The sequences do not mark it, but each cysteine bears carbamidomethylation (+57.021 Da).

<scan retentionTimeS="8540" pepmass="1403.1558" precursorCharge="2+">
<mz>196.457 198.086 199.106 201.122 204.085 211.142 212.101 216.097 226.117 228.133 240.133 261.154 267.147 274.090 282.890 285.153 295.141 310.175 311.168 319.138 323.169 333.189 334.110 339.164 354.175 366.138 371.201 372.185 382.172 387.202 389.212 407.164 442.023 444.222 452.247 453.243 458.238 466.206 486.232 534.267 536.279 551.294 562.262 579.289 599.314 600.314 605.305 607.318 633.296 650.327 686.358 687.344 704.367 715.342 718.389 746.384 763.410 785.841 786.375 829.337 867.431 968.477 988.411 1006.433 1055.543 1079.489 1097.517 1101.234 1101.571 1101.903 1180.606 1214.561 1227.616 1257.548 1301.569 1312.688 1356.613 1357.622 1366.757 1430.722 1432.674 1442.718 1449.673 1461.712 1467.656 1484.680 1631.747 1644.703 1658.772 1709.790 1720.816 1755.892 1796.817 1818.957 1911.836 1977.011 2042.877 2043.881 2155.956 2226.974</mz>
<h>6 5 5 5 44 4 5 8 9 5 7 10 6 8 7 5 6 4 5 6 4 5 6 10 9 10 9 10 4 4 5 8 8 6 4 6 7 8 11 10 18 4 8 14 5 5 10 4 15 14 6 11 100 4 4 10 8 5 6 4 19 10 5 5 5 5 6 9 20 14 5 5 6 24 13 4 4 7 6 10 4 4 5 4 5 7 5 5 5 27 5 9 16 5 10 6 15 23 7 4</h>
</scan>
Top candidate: FFGNLAIMDSPQQVCETYPAFQNK
Estimated confidence: secure
Mods: only the fixed ones; Formula: C126H185N31O38S2; Calculated monoisotopic mass: 2804.2938 Da; Precursor mass error: +1.1 ppm; Bonds covered: 19 of 23; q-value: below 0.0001; Protein match: 26S proteasome non-ATPase regulatory subunit 5 (PSMD5, A0A671W8D0); Residues: 281-304; Protein's organism: Sparus aurata; Precursor neutral mass: 2804.297 Da; Residues whose order the peaks leave open: G3-N4, P11-Q12, N23-K24
Ion assignments: 704.367 -> y(6), 1709.790 -> y(14), 1257.548 -> y(10), 2043.881 -> y(17) M+1, 867.431 -> y(7), 536.279 -> y(4), 1796.817 -> y(15), 633.296 -> b(6)-NH3, 2042.877 -> y(17), 650.327 -> b(6), 579.289 -> b(5), 687.344 -> y(6)-NH3, 968.477 -> y(8), 372.185 -> y(3)-NH3, 1911.836 -> y(16), 261.154 -> y(2), 746.384 -> b(7)-NH3, 226.117 -> int. PQ, 371.201 -> y(3)-H2O, 354.175 -> int. PQQ, 763.410 -> b(7), 466.206 -> b(4), 562.262 -> b(5)-NH3, 2155.956 -> y(18), 1357.622 -> y(11) M+1, 1484.680 -> y(12), 267.147 -> a(2), 453.243 -> int. PQQV, 1097.517 -> y(9), 319.138 -> int. FGN, 295.141 -> b(2), 444.222 -> int. PAFQ, 228.133 -> int. NL, 285.153 -> int. GNL, 1449.673 -> b(13), 1079.489 -> b(10)-NH3, 1467.656 -> y(12)-NH3, 389.212 -> y(3), 1356.613 -> y(11), 551.294 -> a(5), 607.318 -> y(5)

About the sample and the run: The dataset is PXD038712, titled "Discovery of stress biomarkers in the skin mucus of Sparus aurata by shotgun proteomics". Origin (species): Sparus aurata. Conditions of this sample: material: skin mucus; treatment: hypoxia. Proteins were cut into peptides with trypsin. Recorded on Q Exactive.